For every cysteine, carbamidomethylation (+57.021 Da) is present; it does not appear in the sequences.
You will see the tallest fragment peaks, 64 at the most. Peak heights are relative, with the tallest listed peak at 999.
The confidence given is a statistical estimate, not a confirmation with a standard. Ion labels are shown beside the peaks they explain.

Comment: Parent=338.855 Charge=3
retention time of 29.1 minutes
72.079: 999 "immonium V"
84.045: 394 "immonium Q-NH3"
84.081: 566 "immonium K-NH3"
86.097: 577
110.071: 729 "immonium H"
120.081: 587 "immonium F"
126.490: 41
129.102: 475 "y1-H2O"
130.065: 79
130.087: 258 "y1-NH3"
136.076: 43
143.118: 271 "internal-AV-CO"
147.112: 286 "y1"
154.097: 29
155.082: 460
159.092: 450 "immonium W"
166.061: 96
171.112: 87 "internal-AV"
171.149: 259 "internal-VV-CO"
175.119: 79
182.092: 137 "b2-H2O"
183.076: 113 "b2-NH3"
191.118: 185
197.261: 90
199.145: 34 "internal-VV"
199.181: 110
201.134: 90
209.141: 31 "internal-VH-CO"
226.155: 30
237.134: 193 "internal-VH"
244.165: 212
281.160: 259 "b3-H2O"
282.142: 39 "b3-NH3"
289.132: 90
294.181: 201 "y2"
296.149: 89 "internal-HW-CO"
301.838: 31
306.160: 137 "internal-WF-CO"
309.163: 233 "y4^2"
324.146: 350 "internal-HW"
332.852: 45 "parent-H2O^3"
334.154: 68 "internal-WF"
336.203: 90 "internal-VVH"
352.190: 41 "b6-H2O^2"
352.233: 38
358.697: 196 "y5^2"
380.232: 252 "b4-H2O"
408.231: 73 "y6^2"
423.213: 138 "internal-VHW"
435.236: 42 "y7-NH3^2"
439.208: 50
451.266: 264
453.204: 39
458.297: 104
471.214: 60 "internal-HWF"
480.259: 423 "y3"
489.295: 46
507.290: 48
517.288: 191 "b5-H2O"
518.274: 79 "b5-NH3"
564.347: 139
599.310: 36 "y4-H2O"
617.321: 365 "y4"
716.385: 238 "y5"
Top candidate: QAVVHWFK - 99%
Mods: none
Intensity explained: 76%
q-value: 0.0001
Source protein: Photolyase/cryptochrome alpha/beta domain-containing protein (SMACR_04910, A0A8S8ZRL0)
Observed mass: 1013.543 Da

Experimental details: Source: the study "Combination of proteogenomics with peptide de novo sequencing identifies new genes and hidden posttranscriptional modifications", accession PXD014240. Species of origin: Sordaria macrospora. The proteins underwent trypsin digestion.